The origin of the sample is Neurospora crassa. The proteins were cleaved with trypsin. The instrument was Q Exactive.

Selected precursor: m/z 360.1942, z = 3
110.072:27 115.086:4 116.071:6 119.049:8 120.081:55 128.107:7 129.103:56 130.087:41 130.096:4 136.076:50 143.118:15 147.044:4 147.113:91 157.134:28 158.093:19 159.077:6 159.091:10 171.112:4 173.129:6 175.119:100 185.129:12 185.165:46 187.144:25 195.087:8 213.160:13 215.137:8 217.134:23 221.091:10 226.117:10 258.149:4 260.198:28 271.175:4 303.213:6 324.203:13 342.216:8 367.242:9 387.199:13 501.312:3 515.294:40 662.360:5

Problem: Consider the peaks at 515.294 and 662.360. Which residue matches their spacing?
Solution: Gap of 147.066 observed, consistent with residue mass 147.068 for phenylalanine (F).

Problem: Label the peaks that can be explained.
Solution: 147.113 (y1+), 129.103 (y1-H2O+), 120.081 (Imm-F), 136.076 (Imm-Y), 130.087 (y1-NH3+), 515.294 (y4+), 221.091 (b2+), 303.213 (y2+), 662.360 (y5+), 258.149 (y4++)

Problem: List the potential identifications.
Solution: YGVPFPDRK
Assignment confidence: 99%
Lower-ranked matches: none found

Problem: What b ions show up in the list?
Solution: b2.

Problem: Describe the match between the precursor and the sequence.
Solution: The mass error is 0.0 ppm, as the calculated m/z is 360.1942.

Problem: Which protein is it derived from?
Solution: Small ribosomal subunit protein mS45 (mrps35, Q7SHB2), residues 329 to 337.

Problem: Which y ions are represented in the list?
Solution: y1, y2, y4 and y5.